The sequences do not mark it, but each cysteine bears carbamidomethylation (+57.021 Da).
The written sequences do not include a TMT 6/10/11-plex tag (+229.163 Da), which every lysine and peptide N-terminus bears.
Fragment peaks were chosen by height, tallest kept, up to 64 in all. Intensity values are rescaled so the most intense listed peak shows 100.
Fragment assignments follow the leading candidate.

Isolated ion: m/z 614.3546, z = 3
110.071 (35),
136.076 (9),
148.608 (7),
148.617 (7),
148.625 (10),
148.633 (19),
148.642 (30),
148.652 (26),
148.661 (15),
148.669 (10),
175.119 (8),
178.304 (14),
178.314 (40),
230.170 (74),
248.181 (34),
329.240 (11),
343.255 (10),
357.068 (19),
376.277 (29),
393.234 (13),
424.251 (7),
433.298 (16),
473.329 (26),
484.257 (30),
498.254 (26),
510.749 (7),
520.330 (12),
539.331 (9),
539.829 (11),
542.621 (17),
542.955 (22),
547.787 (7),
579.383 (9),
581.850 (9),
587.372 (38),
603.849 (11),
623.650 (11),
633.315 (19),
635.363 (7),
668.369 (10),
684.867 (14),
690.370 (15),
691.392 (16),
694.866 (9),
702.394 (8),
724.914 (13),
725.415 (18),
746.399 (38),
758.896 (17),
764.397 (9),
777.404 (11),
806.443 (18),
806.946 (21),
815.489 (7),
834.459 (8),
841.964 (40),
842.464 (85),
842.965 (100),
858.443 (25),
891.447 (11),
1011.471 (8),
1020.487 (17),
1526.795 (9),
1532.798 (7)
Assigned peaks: y1 = 376.277, y2 = 473.329, y5++ = 539.331, y6++ = 603.849, y7++ = 668.369, y8++ = 724.914, b1 = 393.234, b3 = 635.363, b4 = 764.397, b6 = 1011.471, b7++ = 684.867, b4-H2O = 746.399, imm(Y) = 136.076, intact tag = 230.170, y5++ 13C = 539.829, y8++ 13C = 725.415
Assignment: YLEESCKPK (confidence 99%)
Modifications: only the fixed ones
Elemental formula: C74[13C]12H140N15[15N]3O23S
Calculated mass: 1840.0373 Da
Precursor mass error: +2.5 ppm
Measured neutral mass: 1840.042 Da
Residues the ladder does not order: S5-C6

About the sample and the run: The sample originates from Arabidopsis thaliana. Conditions of this sample: strain: Col-4; material: seedlings; genotype: wild type; medium: half-strength Murashige and Skoog, 1% sucrose, agar; fraction: 5. Proteins were cut into peptides with trypsin. Recorded with HCD fragmentation (instrument: Orbitrap Fusion Lumos).